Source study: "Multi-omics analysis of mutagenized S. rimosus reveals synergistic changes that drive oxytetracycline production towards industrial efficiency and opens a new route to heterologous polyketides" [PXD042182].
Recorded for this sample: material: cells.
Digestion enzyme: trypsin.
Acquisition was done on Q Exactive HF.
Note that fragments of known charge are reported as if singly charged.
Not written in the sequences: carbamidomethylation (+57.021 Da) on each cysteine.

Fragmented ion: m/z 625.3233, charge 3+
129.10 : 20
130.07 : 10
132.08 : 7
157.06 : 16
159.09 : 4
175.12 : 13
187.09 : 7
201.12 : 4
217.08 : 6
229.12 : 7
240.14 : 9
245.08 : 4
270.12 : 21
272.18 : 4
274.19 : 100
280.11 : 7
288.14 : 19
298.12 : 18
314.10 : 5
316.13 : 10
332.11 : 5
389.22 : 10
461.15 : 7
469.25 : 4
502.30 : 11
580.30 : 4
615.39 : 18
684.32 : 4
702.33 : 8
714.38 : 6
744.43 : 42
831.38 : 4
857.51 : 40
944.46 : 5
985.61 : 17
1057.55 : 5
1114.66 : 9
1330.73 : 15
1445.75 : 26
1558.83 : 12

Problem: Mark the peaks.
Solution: y1 = 175.12 | y2 = 274.19 | y3 = 389.22 | y4 = 502.30 | y5 = 615.39 | y6 = 744.43 | y7 = 857.51 | y8 = 985.61 | y9 = 1114.66 | y11 = 1330.73 | y12 = 1445.75 | y13 = 1558.83 | b2 = 316.13 | y12-18^2 = 714.38 | b2-18 = 298.12 | a2 = 288.14 | internal ID-28 = 201.12 | internal DT = 217.08 | internal ID = 229.12 | internal DE = 245.08 | internal DTD-18 = 314.10 | internal DTD = 332.11 | internal DTDE = 461.15 | Imm-W = 159.09

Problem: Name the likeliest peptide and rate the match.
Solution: EWIDTDEKIEIIDVR [99%]

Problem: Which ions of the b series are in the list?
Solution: b2.

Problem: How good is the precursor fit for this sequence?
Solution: Against the calculated m/z of 625.3229, the error is +0.6 ppm.